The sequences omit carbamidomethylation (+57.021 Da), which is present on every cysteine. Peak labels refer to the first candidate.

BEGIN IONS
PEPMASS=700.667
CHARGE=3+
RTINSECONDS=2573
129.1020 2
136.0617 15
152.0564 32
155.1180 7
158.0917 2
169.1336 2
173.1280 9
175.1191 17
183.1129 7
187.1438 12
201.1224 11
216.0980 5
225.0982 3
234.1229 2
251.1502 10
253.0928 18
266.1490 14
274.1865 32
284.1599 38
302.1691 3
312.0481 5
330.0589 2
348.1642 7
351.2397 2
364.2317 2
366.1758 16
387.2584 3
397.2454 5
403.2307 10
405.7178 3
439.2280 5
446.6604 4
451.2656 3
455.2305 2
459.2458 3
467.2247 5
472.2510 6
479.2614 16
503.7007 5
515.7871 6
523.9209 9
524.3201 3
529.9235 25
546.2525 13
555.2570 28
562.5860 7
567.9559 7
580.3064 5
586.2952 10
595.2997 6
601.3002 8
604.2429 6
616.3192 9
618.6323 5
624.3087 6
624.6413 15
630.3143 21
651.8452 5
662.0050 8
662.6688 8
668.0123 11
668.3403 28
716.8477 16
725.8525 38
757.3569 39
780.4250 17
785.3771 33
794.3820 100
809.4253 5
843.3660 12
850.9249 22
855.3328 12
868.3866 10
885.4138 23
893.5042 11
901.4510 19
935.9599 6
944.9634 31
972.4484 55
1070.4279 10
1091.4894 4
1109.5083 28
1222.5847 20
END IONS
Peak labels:
y1	175.1191
y2	274.1865
y3	403.2307
y7	855.3328
y9	1070.4279
y10++	604.2429
y14++	843.3660
b2	201.1224
b3	302.1691
b7	780.4250
b8	893.5042
b9++	515.7871
b12++	651.8452
y1-NH3	158.0917
y4-H3PO4	472.2510
y5-H3PO4	586.2952
y7-H3PO4	757.3569
y8-H3PO4	885.4138
y9-H3PO4	972.4484
y10-H3PO4	1109.5083
y10-H3PO4++	555.2570
y11-H3PO4	1222.5847
y12-H3PO4++	668.3403
y13-H3PO4++	725.8525
y14-H3PO4++	794.3820
y15-H3PO4++	850.9249
y16-H3PO4++	901.4510
y17-H3PO4++	944.9634
b2-H2O	183.1129
b3-H2O	284.1599
b4-H2O	397.2454
a2	173.1280
precursor-H3PO4+++	668.0123
int(SQ)	216.0980
int(HS)	225.0982
int(IH)	251.1502
int(HD)	253.0928
int(ILH)	364.2317
int(IHD)	366.1758
int(STIH)	439.2280
int(ILHS)	451.2656
int(TIHD)	467.2247
int(IHDI)	479.2614
Candidate sequences:
- ISTIHDILHSQGNNS(ph)EVR (0.99)
Mods: phosphorylation on S15
Chemical formula: C84H139N28O33P
Calculated monoisotopic mass: 2098.9797 Da
Matched intensity: 68%
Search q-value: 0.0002
Protein's organism: Homo sapiens

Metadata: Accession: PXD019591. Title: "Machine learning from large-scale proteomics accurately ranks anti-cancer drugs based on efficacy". The biological source of the sample is Homo sapiens. The sample: material: cancer cell line. Protease for the digest: trypsin. The mass spectrometer was Q Exactive Plus.